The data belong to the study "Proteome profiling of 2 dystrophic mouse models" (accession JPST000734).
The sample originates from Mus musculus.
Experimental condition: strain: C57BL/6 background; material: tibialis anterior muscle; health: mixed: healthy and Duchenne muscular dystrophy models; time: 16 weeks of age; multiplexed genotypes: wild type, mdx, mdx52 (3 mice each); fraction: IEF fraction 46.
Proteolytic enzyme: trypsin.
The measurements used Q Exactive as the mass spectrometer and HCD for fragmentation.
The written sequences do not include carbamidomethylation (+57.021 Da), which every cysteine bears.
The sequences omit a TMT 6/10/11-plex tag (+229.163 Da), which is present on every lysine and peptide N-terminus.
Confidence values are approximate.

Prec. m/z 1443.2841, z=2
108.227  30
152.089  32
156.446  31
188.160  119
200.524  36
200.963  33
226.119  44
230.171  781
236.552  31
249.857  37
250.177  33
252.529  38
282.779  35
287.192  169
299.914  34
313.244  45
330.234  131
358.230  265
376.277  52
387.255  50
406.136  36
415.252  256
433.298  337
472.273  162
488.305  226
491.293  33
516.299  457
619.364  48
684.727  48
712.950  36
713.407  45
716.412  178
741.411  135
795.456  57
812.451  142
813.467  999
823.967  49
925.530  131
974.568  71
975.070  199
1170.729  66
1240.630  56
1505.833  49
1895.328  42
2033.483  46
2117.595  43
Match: GAGTPQALAEDSASTEKPPGEGK
Confidence: 99%
Close rivals: none found
Modified residues: only the fixed ones | Theoretical neutral mass: 2884.5387 Da | Mass error: +5.2 ppm | Intensity explained: 77% | Organism: Mus musculus | Observed mass: 2884.554 Da | Residues whose order the peaks leave open: P5-Q6, A9-D11, S12-E16, G20-E21
Interpreted peaks: PQ internal = 226.12, cleaved tag = 230.17, b_1 = 287.19, a_2 = 330.23, b_2 = 358.23, y_1 = 376.28, a_3 = 387.26, b_3 = 415.25, y_2 = 433.30, a_4 = 488.31, b_4 = 516.30, y_4 = 619.36, y_5 = 716.41, b_6 = 741.41, y_6-H2O = 795.46, b_7 = 812.45, y_6 = 813.47, b_8 = 925.53, y_7 = 1170.73, b_11 = 1240.63